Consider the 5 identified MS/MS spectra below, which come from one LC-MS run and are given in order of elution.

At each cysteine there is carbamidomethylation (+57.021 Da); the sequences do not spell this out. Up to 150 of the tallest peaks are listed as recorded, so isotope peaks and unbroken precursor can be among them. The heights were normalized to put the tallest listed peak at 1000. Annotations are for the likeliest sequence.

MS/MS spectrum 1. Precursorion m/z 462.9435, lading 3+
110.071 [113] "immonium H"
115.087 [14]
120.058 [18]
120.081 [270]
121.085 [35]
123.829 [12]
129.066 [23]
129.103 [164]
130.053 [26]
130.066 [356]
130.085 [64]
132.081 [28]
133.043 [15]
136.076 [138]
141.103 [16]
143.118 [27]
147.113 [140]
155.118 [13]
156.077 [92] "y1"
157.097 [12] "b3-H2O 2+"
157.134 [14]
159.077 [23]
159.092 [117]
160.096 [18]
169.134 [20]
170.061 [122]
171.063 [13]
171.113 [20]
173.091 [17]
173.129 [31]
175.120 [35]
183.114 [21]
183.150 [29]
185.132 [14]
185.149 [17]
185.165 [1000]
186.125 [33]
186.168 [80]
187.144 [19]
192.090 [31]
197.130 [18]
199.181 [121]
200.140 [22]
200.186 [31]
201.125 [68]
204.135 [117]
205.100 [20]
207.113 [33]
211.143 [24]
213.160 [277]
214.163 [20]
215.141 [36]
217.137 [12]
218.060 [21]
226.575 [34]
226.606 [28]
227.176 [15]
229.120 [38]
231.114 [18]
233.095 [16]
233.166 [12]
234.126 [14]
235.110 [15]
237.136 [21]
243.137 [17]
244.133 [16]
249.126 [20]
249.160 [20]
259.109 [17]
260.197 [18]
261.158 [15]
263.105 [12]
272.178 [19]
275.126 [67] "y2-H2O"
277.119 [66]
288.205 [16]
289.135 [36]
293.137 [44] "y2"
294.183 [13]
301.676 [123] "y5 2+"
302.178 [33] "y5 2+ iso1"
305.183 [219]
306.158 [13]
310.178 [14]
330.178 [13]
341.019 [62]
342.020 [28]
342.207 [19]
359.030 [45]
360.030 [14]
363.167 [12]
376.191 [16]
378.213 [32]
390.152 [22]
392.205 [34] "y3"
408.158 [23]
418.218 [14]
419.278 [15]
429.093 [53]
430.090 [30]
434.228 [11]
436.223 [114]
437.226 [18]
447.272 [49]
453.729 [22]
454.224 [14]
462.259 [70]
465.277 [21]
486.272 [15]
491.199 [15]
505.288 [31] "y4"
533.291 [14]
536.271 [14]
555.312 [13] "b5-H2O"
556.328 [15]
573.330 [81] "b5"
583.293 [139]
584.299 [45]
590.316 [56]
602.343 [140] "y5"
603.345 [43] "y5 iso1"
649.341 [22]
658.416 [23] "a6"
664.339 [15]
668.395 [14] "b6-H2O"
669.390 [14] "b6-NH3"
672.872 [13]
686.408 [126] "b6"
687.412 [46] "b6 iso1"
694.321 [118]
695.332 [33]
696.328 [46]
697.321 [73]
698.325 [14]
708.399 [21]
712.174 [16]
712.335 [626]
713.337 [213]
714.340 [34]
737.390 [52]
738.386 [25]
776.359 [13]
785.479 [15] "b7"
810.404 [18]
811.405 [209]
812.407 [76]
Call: KTTLELVPLVHH
Reliability: 90%
Also possible: none in contention

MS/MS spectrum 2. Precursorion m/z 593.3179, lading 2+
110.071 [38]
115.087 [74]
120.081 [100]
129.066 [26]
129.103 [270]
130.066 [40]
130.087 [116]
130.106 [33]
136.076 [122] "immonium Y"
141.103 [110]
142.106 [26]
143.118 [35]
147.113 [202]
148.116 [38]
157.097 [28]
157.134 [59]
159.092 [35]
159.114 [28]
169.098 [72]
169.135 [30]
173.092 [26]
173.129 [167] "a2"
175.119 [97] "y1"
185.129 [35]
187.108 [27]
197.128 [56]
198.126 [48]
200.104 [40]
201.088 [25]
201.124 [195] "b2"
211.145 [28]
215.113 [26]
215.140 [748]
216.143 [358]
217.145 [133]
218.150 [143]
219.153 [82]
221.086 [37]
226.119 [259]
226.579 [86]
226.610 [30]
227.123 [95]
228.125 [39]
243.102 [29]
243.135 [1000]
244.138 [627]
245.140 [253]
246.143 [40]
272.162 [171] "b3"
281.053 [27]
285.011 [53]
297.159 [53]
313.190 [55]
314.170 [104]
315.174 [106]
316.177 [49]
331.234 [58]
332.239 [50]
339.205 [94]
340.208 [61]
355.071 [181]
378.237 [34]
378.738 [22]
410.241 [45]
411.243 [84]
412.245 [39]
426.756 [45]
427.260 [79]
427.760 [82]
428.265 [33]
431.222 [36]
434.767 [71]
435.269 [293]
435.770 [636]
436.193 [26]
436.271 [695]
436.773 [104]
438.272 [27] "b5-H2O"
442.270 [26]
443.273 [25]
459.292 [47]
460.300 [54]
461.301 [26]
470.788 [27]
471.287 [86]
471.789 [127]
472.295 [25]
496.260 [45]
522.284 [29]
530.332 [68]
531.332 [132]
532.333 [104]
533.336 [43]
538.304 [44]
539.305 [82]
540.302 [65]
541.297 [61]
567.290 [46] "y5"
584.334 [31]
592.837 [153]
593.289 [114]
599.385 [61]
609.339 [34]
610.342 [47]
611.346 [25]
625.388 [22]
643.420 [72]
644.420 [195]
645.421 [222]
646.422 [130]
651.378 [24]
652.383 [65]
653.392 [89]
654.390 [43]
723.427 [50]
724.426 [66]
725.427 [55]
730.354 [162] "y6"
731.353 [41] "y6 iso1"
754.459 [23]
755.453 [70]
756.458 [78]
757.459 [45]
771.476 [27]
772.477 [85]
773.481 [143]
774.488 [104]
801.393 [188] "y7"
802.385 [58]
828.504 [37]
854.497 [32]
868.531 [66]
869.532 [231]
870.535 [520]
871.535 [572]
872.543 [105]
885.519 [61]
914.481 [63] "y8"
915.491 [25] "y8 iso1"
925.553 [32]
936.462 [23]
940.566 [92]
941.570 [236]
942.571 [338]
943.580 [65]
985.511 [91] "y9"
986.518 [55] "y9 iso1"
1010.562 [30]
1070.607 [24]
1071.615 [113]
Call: SLALAYASYAR
Reliability: 90%
Also possible: none in contention

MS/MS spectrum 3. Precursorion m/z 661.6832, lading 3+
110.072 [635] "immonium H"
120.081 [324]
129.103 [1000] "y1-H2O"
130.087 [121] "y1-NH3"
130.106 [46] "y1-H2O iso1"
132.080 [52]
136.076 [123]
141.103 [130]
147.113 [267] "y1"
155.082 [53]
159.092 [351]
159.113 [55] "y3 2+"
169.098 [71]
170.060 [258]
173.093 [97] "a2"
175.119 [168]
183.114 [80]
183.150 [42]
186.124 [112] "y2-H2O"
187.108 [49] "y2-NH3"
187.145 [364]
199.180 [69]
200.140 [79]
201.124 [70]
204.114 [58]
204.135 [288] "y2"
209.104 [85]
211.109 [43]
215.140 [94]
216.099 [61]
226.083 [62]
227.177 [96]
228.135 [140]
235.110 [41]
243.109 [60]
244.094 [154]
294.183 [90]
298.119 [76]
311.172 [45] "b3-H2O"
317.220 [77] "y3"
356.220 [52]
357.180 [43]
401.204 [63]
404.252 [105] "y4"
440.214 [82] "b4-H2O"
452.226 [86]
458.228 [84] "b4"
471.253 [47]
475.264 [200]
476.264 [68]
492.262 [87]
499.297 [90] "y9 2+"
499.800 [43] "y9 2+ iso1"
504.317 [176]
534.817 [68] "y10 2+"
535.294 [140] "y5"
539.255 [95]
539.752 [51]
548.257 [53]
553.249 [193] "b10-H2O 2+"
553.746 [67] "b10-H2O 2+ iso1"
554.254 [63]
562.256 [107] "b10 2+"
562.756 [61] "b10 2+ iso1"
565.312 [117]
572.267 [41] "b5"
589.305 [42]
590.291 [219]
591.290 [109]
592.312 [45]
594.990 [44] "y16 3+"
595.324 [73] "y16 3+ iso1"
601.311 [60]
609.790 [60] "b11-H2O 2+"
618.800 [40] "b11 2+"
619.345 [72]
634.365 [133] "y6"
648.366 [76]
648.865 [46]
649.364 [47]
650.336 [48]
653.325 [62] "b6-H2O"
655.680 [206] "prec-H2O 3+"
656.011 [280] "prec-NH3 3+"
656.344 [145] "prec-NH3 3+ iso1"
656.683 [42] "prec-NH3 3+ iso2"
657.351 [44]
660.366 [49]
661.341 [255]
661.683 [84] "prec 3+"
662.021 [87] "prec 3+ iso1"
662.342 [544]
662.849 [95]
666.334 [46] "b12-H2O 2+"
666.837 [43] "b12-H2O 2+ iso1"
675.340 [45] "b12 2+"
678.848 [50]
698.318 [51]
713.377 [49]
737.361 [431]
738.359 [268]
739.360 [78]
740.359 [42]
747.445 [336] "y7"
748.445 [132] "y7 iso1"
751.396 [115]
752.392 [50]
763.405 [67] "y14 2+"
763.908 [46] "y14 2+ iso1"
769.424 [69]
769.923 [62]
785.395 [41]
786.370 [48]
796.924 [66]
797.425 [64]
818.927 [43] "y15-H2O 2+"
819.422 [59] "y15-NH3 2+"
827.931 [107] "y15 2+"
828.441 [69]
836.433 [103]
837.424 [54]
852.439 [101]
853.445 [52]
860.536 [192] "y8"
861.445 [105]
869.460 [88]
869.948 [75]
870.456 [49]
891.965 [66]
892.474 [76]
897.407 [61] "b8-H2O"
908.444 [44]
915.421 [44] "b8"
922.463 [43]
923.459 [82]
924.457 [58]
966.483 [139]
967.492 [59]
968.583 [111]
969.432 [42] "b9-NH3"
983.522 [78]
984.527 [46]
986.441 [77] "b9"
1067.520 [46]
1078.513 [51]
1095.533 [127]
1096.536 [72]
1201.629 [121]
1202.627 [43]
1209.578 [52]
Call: EAKENVEDAHILVMSLGK
Reliability: 99%
Also possible: none in contention

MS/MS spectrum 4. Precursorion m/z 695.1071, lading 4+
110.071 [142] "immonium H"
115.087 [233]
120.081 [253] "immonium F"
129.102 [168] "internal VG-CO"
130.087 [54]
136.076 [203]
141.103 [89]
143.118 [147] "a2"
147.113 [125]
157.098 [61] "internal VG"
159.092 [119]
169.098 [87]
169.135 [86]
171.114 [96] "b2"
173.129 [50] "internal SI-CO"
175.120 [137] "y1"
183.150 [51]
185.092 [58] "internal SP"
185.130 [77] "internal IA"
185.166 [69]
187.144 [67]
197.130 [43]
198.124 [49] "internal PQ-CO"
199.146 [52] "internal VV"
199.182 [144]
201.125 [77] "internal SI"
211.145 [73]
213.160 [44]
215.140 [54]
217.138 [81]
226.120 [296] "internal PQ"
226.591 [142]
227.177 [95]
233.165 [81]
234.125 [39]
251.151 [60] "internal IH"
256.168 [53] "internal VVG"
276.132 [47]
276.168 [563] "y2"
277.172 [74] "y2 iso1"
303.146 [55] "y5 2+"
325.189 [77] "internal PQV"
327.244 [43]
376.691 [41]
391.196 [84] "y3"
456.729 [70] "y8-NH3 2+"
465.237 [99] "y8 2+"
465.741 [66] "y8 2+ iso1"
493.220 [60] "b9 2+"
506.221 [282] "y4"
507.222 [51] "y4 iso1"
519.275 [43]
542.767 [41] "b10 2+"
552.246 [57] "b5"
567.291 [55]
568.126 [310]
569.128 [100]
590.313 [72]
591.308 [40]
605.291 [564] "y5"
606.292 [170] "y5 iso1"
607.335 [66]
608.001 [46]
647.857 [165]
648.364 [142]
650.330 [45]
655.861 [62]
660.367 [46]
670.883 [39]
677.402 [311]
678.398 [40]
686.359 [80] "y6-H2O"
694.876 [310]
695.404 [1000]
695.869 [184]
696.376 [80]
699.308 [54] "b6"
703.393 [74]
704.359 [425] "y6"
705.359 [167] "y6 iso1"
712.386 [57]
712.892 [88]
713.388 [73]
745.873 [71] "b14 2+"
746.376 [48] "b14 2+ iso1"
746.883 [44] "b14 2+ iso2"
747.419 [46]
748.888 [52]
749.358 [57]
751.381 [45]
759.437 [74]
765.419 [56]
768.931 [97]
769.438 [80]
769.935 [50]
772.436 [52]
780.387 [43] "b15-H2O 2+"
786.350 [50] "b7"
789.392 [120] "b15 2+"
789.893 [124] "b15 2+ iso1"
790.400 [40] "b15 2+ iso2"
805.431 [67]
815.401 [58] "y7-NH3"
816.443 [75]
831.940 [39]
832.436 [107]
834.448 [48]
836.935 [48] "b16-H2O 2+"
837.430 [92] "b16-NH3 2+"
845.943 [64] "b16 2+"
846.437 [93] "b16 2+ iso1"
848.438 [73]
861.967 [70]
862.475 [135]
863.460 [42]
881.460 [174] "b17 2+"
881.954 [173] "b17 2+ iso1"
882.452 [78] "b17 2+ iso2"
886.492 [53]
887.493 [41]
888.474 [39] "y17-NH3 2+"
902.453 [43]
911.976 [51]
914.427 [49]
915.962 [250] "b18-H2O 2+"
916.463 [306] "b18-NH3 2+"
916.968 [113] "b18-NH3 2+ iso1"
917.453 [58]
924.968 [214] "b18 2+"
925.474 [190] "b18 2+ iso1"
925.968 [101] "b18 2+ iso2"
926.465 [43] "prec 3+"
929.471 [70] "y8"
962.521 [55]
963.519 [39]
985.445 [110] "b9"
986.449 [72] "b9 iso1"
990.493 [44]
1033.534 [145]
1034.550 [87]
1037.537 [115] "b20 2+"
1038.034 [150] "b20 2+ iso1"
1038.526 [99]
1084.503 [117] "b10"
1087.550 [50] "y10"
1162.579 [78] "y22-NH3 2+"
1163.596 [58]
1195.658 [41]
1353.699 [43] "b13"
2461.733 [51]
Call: GLEHDFSQAVVGIHSIASPQVVDDTR
Reliability: 99%
Also possible: none in contention
Probably mixed in: LLEGCLIAGVGMR/2 at m/z 694.87, with 227.177 = b2; 519.275 = y5; 590.313 = y6; 703.393 = y7; 1033.534 = y10

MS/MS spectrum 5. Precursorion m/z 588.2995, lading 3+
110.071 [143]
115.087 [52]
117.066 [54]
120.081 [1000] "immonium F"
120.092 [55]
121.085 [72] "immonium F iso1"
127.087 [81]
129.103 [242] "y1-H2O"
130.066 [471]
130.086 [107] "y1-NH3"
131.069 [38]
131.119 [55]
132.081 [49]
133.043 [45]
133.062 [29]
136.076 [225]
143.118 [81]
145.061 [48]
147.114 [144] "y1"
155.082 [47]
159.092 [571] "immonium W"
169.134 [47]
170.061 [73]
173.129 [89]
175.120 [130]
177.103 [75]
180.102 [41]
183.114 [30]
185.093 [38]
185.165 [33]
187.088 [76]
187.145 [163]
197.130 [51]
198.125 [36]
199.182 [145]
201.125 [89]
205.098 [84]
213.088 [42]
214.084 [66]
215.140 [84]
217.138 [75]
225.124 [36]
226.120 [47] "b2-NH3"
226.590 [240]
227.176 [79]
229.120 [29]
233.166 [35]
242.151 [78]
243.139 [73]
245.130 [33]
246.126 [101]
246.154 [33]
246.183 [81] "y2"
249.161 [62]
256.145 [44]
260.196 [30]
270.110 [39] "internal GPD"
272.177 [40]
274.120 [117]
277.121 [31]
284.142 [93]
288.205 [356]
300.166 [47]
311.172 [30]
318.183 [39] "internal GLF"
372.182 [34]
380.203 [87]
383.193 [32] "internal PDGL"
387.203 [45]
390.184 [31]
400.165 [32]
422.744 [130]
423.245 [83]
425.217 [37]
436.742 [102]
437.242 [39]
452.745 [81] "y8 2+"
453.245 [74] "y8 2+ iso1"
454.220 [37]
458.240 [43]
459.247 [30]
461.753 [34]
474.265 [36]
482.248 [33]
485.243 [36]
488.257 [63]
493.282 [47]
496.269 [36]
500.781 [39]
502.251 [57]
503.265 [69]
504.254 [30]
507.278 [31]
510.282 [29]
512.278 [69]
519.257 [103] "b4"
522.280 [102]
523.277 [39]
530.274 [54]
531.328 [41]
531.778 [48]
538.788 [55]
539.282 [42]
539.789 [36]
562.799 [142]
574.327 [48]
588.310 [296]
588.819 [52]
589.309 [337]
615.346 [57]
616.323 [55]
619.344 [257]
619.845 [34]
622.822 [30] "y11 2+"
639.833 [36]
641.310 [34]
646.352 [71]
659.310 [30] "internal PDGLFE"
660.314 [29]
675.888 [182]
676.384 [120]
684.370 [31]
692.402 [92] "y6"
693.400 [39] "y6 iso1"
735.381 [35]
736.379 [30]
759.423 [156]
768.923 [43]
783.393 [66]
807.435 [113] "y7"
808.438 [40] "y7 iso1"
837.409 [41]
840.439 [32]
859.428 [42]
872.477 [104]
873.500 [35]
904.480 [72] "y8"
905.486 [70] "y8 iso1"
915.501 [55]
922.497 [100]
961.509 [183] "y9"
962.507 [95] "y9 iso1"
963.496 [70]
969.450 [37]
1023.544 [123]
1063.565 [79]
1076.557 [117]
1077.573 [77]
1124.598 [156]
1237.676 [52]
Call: NKEFPWGPDGLFEVK
Reliability: 99%
Also possible: none in contention

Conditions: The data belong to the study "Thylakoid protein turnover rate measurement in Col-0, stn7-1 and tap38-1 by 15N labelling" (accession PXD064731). The analysed material came from Arabidopsis thaliana. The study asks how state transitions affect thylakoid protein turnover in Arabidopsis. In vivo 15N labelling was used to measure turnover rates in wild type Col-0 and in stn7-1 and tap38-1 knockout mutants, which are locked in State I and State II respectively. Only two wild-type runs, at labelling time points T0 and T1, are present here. Recorded for this sample: strain: Col-0; genotype: wild type; treatment: 15N metabolic labelling. Proteins were digested with trypsin. Fragment spectra were generated by HCD and measured on Orbitrap Exploris 240.